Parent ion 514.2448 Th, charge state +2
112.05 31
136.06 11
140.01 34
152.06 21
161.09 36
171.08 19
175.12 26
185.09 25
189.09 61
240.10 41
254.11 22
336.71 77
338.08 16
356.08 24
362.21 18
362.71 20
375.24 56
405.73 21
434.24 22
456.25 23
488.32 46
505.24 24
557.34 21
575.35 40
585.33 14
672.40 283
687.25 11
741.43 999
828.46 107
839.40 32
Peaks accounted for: y1 (175.12), y3 (375.24), y4 (488.32), y5 (575.35), y6 (672.40), y6++ (336.71), y7 (839.40), b2 (189.09), b3 (356.08), y5-H2O (557.34), y7-H3PO4 (741.43), y8-H3PO4 (828.46), b2-H2O (171.08), b3-H2O (338.08), a2 (161.09), precursor-H2O++ (505.24), int. PS (185.09)
Peptide candidates:
  TSS(+79.97)PSLSLR 99%
Modifications: phosphorylation on S3; Chemical formula: C39H71N12O18P; Bond coverage: 6 of 8; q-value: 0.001; From protein: HECT domain-containing protein (A0A913XY59); Organism: Exaiptasia diaphana; Measured neutral mass: 1026.475 Da; Stretches of unproven order: T1-S2, S7-L8

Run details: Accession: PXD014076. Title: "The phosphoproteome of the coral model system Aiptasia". Origin (species): Exaiptasia diaphana. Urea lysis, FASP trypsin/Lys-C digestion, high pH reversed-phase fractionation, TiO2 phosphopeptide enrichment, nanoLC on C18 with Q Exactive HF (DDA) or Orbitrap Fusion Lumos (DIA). Sample details: material: whole anemones; extract: TiO2 phosphopeptide enrichment after high pH fractionation. Protease: trypsin. Processing: isotope clusters collapsed and converted to charge 1; other peaks left as measured.